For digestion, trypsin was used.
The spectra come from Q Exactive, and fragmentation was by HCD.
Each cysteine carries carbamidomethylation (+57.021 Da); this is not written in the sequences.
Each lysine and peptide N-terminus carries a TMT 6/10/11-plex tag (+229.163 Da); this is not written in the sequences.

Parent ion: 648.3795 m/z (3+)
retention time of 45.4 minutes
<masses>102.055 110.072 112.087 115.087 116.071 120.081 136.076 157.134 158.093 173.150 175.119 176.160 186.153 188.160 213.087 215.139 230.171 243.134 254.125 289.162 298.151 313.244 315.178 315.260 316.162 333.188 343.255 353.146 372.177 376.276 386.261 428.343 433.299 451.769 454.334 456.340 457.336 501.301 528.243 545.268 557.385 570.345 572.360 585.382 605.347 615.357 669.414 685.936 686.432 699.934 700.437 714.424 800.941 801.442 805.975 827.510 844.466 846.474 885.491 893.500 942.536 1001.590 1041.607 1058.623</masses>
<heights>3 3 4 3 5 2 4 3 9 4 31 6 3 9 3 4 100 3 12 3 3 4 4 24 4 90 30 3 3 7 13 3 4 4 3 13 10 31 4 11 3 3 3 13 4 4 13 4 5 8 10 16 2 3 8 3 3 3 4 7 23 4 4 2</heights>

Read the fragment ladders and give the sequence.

From precursor m/z 648.3795 and charge 3+, the neutral mass comes to 1942.117 Da.

y ladder as read from the C-terminus, with water plus a proton (19.018) as the base:
y1 175.119: +156.101 = R
y3 333.188: +158.069 = a gap, perhaps A + S, or G + T
y5 545.268: +212.080 = a gap, perhaps D + P
y7 1001.590: +456.322 = a gap, perhaps K(+229.16) + V
From the final y ion to the whole peptide (MH+): 941.53 = a gap of unknown composition

b series, N-terminal end first, starting from the mass of a proton (1.007):
b1 343.255: +342.248 = L/I with the terminal +229.16
b2 456.340: +113.085 = L/I
b3 585.382: +129.042 = E
b4 714.424: +129.042 = E
b5 827.510: +113.086 = L/I
b6 942.536: +115.026 = D
b7 1041.607: +99.071 = V

From b 1041.607, y 545.268 and the neutral mass: 357.26 = K(+229.16)

Partial sequence: LLEELDVK[212.080 Da][158.069 Da]R. Mass does not tell L from I, so L stands for either.

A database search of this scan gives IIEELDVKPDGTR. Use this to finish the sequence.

212.080 = PD (calculated 212.080)
158.069 = GT (calculated 158.069)
Calculated mass 1942.114 Da; observed 1942.117 Da.

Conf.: 99%
Interpreted peaks:
imm(E)	102.055
imm(R-NH3)	112.087
y1-NH3	158.093
y1	175.119
int(PD)	213.087
int(IE-CO)	215.139
cleaved tag	230.171
int(IE)	243.134
y3-H2O	315.178
a1	315.260
y3-NH3	316.162
y3	333.188
b1	343.255
int(IEE)	372.177
a2	428.343
y6^2	451.769
b2	456.340
int(VK)	457.336
y7^2	501.301
y5-NH3	528.243
y5	545.268
a3	557.385
int(KPD)	570.345
int(DVK)	572.360
b3	585.382
y9^2	615.357
int(DVKP)	669.414
a4	686.432
b8^2	699.934
b8^2+i	700.437
b4	714.424
y12^2	800.941
y12^2+i	801.442
b10^2	805.975
b5	827.510
b6	942.536
y7	1001.590
b7	1041.607